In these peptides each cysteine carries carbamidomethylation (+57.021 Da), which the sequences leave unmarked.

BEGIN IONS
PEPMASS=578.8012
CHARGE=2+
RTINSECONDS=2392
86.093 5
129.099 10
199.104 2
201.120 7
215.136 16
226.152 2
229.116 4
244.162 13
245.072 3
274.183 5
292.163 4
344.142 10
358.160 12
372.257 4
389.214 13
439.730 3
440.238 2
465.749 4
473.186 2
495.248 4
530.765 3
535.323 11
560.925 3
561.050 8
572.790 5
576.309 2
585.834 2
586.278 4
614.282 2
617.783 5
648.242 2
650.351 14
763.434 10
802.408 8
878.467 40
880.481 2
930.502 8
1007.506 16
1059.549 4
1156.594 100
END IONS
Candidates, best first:
1) VEERDNAVPK, 90%
Intensity explained: 36%
Backbone bonds with an ion: 3 of 9
Protein: Uncharacterized protein (CPM_1925, A0A1N5WU17)
Residues: 63-72
Taxon: Cuniculiplasma divulgatum
Observed mass: 1155.588 Da
Order not fixed by the main ion series: V1-E2, R4-V8, P9-K10
Assignments: 244.162 is y2, 229.116 is b2, 358.160 is b3, 201.120 is a2, 1156.594 is prec

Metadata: Organism(s): Cuniculiplasma divulgatum. Sample details: strain: S5 (JCM 30642T); material: cells; medium: modified DSMZ medium 88. Protein digestion was performed with trypsin.